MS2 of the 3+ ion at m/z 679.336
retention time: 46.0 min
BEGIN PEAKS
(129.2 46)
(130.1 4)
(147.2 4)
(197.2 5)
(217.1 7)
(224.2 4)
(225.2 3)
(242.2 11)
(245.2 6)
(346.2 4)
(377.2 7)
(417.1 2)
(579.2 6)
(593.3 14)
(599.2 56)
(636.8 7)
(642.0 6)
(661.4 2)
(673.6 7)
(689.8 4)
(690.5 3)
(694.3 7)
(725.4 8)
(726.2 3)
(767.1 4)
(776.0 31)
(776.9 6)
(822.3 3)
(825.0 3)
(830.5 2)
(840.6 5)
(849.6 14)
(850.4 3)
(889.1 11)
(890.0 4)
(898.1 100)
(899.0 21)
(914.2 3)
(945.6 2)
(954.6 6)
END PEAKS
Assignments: {"y1": 147.2, "y3": 377.2, "y5": 579.2, "y6": 694.3, "y7": 822.3, "y12²⁺": 661.4, "y13²⁺": 689.8, "y14²⁺": 725.4, "y15²⁺": 776.0, "y16²⁺": 849.6, "y17²⁺": 898.1, "y17³⁺": 599.2, "y18²⁺": 954.6, "b2": 242.2, "b16²⁺": 830.5, "y1-H2O": 129.2, "y17-H2O²⁺": 889.1, "b2-H2O": 224.2, "y17-H2O³⁺ or y17-NH3³⁺": 593.3}
Sequence: KLPFTAGANGEQKDSDTEK, probability 99%
Modifications: none
Monoisotopic mass: 2034.9858 Da
Matched intensity: 76%
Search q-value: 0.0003
Order not fixed by the main ion series: A8-Q12, S15-D16, T17-E18

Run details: The protease here was trypsin. Fragmented by HCD. Fragment masses are of low resolution, good to about 0.5 m/z.